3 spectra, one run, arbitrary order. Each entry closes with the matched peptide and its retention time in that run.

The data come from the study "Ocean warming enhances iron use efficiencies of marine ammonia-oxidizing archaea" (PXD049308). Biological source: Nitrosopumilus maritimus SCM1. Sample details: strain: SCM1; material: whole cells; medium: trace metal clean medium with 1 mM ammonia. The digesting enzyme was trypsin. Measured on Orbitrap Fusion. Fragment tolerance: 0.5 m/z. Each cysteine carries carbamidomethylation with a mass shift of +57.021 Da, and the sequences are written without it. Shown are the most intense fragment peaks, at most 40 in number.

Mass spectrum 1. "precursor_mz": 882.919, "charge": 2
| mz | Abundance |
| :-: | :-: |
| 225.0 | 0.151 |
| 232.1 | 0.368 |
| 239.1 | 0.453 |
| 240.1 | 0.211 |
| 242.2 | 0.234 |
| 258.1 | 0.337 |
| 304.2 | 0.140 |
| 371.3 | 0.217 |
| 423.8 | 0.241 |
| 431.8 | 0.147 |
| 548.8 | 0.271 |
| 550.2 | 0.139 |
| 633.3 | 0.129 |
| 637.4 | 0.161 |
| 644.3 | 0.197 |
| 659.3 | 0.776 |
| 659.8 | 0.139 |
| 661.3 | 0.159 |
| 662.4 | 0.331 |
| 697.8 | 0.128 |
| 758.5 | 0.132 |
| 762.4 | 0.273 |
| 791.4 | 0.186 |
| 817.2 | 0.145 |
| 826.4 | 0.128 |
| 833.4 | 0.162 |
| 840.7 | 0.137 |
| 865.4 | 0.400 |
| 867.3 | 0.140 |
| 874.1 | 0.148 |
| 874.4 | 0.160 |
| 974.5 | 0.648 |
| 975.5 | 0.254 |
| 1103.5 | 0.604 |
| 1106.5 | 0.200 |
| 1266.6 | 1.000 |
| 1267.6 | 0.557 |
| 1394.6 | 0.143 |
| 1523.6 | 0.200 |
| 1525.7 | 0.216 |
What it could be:
* IQEKYESEVPEEER	confident, 99%
What each peak is: 304.2 (y(2) +ER), 659.3 (y(5) +PEE), 758.5 (y(6) +V), 974.5 (y(8) +SE), 1103.5 (y(9) +E), 1266.6 (y(10) +Y), 1394.6 (y(11) +K), 697.8 (y(11)^2+), 1523.6 (y(12) +E), 762.4 (y(12)^2+), 826.4 (y(13)^2+ +Q), 242.2 (b(2) +IQ), 371.3 (b(3) +E), 662.4 (b(5) +KY), 791.4 (b(6) +E), 1106.5 (b(9) +SEV), 225.0 (b(2)-17), 644.3 (b(5)-18), 874.1 (p-18^2+), 975.5 (y(8) 13C), 1267.6 (y(10) 13C)
tR = 9.8 min

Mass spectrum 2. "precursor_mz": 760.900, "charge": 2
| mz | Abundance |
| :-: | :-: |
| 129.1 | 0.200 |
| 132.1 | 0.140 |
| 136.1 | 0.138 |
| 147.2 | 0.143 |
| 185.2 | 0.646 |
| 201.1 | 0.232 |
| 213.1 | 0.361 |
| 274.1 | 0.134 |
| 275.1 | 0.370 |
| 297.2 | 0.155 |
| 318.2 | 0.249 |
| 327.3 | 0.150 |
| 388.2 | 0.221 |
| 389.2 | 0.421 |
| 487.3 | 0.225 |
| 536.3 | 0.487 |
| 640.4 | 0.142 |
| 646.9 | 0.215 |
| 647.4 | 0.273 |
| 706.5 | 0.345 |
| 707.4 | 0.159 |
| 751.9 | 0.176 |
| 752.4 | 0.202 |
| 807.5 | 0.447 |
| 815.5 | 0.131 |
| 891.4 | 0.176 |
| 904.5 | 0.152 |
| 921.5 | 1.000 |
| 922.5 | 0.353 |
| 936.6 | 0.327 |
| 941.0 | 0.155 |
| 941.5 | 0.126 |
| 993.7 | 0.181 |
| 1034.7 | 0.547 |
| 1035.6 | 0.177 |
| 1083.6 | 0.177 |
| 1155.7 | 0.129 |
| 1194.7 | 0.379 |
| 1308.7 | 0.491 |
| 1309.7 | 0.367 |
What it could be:
* VINCLNTGIFAGNK	confident, 99%
What each peak is: 147.2 (y(1) +K), 318.2 (y(3) +GN), 389.2 (y(4) +A), 536.3 (y(5) +F), 706.5 (y(7) +GI), 807.5 (y(8) +T), 921.5 (y(9) +N), 1034.7 (y(10) +L), 1194.7 (y(11) +C), 1308.7 (y(12) +N), 213.1 (b(2) +VI), 327.3 (b(3) +N), 487.3 (b(4) +C), 815.5 (b(7) +LNT), 129.1 (y(1)-18), 904.5 (y(9)-17), 185.2 (a(2)), 751.9 (p-18^2+), 707.4 (y(7) 13C), 922.5 (y(9) 13C), 1035.6 (y(10) 13C), 1309.7 (y(12) 13C)
tR = 28.9 min

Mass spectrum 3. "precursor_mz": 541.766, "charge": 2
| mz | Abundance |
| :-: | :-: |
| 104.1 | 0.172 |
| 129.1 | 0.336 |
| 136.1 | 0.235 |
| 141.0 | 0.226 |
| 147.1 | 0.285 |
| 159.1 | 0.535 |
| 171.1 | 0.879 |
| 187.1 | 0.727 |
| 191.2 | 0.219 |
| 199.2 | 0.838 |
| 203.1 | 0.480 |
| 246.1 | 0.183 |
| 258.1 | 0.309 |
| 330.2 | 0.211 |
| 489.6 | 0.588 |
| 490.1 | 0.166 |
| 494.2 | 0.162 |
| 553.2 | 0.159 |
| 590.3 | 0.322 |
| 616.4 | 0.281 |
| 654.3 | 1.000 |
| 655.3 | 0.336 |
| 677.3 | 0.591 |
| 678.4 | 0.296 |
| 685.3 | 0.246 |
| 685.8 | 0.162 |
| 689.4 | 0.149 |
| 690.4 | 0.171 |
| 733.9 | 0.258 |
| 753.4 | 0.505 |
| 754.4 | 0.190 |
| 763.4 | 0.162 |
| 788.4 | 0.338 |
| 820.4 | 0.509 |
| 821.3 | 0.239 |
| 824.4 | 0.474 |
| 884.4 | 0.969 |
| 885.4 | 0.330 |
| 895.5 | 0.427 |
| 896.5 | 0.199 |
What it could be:
* VVMVTGDM(ox)SK	confident, 99%
What each peak is: 147.1 (y(1) +K), 553.2 (y(5)), 654.3 (y(6) +T), 753.4 (y(7) +V), 884.4 (y(8) +M), 199.2 (b(2) +VV), 330.2 (b(3) +M), 129.1 (y(1)-18), 171.1 (a(2)), 104.1 (Imm-M), 655.3 (y(6) 13C), 754.4 (y(7) 13C), 885.4 (y(8) 13C)
tR = 7.5 min